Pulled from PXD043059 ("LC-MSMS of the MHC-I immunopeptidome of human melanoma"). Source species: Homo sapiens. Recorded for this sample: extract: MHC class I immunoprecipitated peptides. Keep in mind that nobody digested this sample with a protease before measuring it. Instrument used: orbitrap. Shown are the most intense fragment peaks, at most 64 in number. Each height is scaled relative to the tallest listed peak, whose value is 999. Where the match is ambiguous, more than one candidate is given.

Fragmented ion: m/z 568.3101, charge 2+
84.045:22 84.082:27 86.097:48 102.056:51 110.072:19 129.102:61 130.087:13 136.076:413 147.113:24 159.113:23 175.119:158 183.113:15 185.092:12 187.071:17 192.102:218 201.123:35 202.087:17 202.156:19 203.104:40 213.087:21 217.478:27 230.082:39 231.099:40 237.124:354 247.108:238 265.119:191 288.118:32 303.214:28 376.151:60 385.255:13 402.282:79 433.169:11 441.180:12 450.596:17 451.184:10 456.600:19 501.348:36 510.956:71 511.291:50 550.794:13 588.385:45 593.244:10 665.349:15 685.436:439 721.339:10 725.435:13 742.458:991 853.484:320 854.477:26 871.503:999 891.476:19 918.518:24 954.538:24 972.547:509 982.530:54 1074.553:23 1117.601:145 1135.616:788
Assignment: YTEGPSVVKR, almost certain, 99%
Modifications: none | Molecular formula: C50H82N14O16 | Calculated monoisotopic mass: 1134.6033 Da | Matched intensity: 85% | Bond coverage: 9 of 9
Annotated peaks:
m/z 871.503: y8
m/z 742.458: y7
m/z 1135.616: prec
m/z 972.547: y9
m/z 685.436: y6
m/z 136.076: imm. Y
m/z 237.124: a2
m/z 853.484: y8-H2O
m/z 247.108: b2-H2O
m/z 265.119: b2
m/z 175.119: y1
m/z 402.282: y3
m/z 376.151: b3-H2O
m/z 102.056: imm. E
m/z 588.385: y5
m/z 231.099: int. TE
m/z 203.104: int. TE-CO
m/z 501.348: y4
m/z 288.118: int. TEG
m/z 303.214: y2
m/z 84.082: imm. K-NH3
m/z 854.477: y8-NH3
m/z 954.538: y9-H2O
m/z 84.045: imm. E-H2O
m/z 213.087: int. TE-H2O
m/z 187.071: int. EG
m/z 385.255: y3-NH3
m/z 725.435: y7-NH3
m/z 185.092: int. PS
m/z 433.169: b4-H2O
m/z 451.184: b4